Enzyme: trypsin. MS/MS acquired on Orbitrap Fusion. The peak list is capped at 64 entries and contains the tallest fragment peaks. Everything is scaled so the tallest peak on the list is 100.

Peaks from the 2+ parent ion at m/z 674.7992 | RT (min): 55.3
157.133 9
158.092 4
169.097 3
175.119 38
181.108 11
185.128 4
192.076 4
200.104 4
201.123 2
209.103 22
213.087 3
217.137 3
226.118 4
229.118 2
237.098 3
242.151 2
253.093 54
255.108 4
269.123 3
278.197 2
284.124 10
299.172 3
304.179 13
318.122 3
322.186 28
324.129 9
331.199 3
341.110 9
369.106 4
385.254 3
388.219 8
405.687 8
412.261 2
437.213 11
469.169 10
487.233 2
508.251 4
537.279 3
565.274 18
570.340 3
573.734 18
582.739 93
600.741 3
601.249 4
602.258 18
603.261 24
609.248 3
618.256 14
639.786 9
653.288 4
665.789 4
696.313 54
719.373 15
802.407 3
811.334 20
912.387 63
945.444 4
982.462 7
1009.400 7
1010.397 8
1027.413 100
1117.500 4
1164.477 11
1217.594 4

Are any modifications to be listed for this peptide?
No, nothing to report.

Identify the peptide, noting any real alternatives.
LAHDTDMGGFER, probability 99%

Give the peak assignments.
a2 157.133, y1-17 158.092, y1 175.119, int. AH-28 181.108, b2 185.128, int. AH 209.103, int. HD 253.093, b3-18 304.179, b3 322.186, int. AHD 324.129, b4 437.213, int. HDTD 469.169, y4 508.251, y5 565.274, y10-18^2 573.734, y10^2 582.739, y11-18^2 609.248, y11^2 618.256, b6 653.288, parent-18^2 665.789, y6 696.313, y7 811.334, y8 912.387, y9-18 1009.400, y9-18 iso1 1010.397, y9 1027.413, y10 1164.477

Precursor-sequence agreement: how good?
Against the calculated m/z of 674.8012, the error is -2.9 ppm.

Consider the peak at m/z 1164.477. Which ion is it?
The signal at m/z 1164.477 corresponds to y10, namely the last 10 residues (HDTDMGGFER), charge 1+.